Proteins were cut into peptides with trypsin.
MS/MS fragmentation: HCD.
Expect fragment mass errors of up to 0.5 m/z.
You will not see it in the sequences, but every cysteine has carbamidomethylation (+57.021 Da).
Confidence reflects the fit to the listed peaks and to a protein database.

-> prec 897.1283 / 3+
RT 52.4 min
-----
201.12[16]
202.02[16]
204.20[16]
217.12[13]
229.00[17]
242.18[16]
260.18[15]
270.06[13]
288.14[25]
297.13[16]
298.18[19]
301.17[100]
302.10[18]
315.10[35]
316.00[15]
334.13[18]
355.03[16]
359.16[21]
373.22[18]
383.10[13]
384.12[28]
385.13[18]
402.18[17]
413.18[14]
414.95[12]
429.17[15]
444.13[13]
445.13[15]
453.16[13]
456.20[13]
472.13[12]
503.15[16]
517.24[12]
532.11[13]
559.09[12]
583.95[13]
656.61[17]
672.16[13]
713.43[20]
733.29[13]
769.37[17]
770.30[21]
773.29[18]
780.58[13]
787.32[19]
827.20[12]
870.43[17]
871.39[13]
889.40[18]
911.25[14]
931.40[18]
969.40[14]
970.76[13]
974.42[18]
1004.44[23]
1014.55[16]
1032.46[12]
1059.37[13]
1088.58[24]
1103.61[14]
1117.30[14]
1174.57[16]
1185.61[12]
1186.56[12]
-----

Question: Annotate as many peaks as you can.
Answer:
204.20: y2
297.13: b3-H2O
301.17: y3
315.10: b3
402.18: b4
413.18: y4-NH3
517.24: y5
713.43: b12(2+)
733.29: y7
889.40: y9
1004.44: y10

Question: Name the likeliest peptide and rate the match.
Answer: NSLSLPHRYPFLFIDGVTDSEPGK (prob. 0.99)

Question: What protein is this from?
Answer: Uncharacterized protein YcsD (ycsD, P42961), residues 2 to 25.

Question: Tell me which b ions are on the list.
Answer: b3, b4 and b12.